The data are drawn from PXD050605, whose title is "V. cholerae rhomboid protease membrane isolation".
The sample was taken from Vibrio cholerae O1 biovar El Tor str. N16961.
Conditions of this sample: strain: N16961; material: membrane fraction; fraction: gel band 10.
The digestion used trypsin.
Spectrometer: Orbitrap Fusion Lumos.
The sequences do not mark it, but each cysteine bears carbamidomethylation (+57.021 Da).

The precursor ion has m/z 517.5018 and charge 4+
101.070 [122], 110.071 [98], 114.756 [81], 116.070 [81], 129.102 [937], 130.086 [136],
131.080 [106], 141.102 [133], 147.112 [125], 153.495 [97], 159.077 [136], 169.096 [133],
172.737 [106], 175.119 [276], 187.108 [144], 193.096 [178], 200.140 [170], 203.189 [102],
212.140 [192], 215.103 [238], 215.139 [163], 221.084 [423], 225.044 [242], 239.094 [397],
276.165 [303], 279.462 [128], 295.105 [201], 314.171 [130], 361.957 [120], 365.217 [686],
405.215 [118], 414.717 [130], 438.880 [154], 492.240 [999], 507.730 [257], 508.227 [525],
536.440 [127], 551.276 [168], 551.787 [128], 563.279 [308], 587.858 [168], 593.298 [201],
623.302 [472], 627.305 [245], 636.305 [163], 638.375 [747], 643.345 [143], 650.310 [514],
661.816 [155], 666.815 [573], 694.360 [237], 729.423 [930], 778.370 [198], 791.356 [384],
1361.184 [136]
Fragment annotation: 175.119: y1 +R; 276.165: y2 +T; 492.240: y4 +SE; 563.279: y5 +A; 650.310: y6 +S; 778.370: y7 +Q; 215.103: b2 +VD; 314.171: b3 +V; 551.276: b10(2+); 636.305: b12-H2O(2+); 187.108: a2; 101.070: immonium Q; 110.071: immonium H
Leading candidate: VDVITHHANNTSQSASETR
Estimated confidence: 99%
Next best: none close
Explained intensity: 25%
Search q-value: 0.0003
Organism: Vibrio cholerae
Measured neutral mass: 2065.978 Da
Order taken from the database: V1-D2, I4-N10, T11-S12, S16-E17